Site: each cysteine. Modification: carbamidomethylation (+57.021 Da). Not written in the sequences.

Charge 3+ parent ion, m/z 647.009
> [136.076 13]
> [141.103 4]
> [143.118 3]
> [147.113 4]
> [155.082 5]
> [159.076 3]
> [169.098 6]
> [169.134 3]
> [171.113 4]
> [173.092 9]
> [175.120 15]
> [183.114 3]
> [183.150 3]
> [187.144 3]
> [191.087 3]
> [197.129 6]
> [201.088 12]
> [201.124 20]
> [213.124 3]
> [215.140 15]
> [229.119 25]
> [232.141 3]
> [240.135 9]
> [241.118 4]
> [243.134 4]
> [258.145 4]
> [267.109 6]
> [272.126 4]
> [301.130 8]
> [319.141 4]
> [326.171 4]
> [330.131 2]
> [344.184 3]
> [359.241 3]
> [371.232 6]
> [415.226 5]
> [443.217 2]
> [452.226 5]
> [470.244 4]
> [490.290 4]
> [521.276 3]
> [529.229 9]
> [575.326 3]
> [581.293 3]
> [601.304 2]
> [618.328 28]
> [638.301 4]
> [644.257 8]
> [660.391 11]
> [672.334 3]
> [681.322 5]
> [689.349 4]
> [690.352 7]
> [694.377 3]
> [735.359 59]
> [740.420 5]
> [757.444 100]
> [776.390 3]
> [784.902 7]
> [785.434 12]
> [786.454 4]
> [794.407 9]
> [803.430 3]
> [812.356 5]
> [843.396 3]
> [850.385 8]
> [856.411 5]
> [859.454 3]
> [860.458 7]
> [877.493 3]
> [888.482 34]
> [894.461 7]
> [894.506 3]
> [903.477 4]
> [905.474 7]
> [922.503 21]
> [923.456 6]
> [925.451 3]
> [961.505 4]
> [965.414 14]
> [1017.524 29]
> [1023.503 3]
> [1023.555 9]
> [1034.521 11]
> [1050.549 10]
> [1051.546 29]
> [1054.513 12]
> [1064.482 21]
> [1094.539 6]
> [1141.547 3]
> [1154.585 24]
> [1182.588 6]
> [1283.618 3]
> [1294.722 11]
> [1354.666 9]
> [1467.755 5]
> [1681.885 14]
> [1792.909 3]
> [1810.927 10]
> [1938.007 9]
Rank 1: KEITLAEHEMPGLMAIR (confidence 99%)
Modifications: none
Calculated monoisotopic mass: 1938.0067 Da
Matched intensity: 51%
Cleavages seen: 13 of 16
Protein match: Adenosylhomocysteinase (ahcY, A0ABY3Z5Q4)
Organism: Streptomyces rimosus
Peaks accounted for: 757.444 -> y7+, 888.482 -> y8+, 1017.524 -> y9+, 1051.546 -> b9+, 1154.585 -> y10+, 922.503 -> b8+, 175.120 -> y1+, 215.140 -> internal-IT, 1681.885 -> y15+, 201.088 -> internal-AE, 660.391 -> y6+, 1034.521 -> b9-NH3+, 1810.927 -> y16+, 1023.555 -> a9+, 173.092 -> internal-AE-CO, 240.135 -> b2-H2O+, 1354.666 -> y12+, 905.474 -> b8-NH3+, 784.902 -> y14++, 197.129 -> internal-IT-H2O, 267.109 -> internal-EH, 1182.588 -> b10+, 371.232 -> b3+, 155.082 -> internal-PG, 740.420 -> y7-NH3+, 1467.755 -> y13+, 243.134 -> internal-EI, 241.118 -> b2-NH3+, 258.145 -> b2+, 171.113 -> internal-GL, 470.244 -> internal-PGLMA, 326.171 -> internal-EIT-H2O, 1283.618 -> y11+, 894.506 -> a8+, 1792.909 -> y16-H2O+, 143.118 -> internal-GL-CO, 776.390 -> y14-NH3++, 187.144 -> internal-IT-CO, 359.241 -> y3+, 344.184 -> internal-EIT

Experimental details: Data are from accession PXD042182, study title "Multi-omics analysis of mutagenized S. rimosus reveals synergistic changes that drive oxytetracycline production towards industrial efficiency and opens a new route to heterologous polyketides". Taxon: Streptomyces rimosus subsp. rimosus. enzyme=trypsin. The data come from Q Exactive HF. Fragments with a clear isotope pattern were recalculated as singly charged ions.